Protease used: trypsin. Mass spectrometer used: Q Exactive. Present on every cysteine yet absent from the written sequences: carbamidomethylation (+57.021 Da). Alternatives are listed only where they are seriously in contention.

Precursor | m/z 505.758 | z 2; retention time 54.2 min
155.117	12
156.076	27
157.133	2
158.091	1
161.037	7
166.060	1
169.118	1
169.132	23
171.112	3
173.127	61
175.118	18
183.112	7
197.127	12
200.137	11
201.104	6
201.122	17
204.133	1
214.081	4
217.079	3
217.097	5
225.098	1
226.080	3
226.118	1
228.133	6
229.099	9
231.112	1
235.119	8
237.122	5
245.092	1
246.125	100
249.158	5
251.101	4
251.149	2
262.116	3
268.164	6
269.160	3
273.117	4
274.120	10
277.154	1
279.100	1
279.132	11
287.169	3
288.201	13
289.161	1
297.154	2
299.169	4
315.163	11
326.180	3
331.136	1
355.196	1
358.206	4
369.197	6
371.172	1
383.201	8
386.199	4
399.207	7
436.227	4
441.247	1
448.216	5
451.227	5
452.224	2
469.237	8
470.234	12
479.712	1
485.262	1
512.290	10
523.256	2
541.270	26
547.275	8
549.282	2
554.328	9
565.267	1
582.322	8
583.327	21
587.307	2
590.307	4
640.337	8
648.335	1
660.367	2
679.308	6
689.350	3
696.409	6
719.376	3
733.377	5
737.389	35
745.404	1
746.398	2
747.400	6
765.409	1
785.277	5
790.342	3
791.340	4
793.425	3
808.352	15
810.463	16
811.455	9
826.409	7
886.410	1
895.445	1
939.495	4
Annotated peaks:
- y1 +H, 156.076
- y2 +I, 269.160
- y3 +G, 326.180
- y4 +G, 383.201
- y7 +VAS, 640.337
- y8 +P, 737.389
- y8(2+), 369.197
- b2 +CL, 274.120
- b3 +P, 371.172
- b4 +V, 470.234
- y2-H2O, 251.149
- y6-H2O, 523.256
- y8-H2O, 719.376
- b4-H2O, 452.224
- a2, 246.125
- internal-GGI, 228.133
- internal-PVA, 268.164
- internal-ASGG, 273.117
- internal-VASG, 315.163
- internal-PVAS, 355.196
- internal-PVASGG, 469.237
Call: CLPVASGGIH, probability 0.99
Mods: only the fixed ones
Formula: C43H71N13O13S
Intensity explained: 34%
Backbone bonds with an ion: 7 of 9
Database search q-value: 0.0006
Neutral mass: 1009.501 Da
Residues whose order the peaks leave open: C1-L2, A5-S6